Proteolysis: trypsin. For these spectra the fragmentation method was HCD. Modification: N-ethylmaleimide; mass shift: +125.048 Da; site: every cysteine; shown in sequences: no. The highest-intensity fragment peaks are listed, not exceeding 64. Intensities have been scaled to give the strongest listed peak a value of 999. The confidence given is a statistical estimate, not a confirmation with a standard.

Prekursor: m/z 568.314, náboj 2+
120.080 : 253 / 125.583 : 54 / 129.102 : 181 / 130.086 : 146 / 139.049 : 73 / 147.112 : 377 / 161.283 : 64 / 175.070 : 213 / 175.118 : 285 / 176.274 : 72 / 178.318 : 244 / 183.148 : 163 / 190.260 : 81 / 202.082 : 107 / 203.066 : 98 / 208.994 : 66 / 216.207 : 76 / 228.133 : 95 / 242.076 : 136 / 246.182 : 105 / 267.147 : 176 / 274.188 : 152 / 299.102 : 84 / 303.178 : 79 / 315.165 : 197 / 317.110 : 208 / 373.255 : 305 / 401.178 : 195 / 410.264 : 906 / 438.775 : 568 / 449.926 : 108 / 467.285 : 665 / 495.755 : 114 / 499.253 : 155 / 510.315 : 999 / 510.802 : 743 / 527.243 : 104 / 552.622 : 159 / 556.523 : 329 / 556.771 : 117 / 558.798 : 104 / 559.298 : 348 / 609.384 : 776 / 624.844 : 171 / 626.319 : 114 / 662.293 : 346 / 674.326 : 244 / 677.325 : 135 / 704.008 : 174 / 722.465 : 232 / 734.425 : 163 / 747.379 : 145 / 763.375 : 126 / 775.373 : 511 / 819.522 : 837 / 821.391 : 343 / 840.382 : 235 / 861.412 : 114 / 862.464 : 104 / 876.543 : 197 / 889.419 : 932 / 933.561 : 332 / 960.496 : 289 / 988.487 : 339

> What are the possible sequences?
* DSGGPIVHVVR	99%

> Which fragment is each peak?
175.118 = y1, 274.188 = y2, 373.255 = y3, 510.315 = y4, 609.384 = y5, 722.465 = y6, 819.522 = y7, 410.264 = y7++, 876.543 = y8, 438.775 = y8++, 933.561 = y9, 467.285 = y9++, 510.802 = y10++, 203.066 = b2, 317.110 = b4, 527.243 = b6, 626.319 = b7, 763.375 = b8, 242.076 = b3-H2O, 299.102 = b4-H2O, 175.070 = a2, 499.253 = a6, 202.082 = int SGG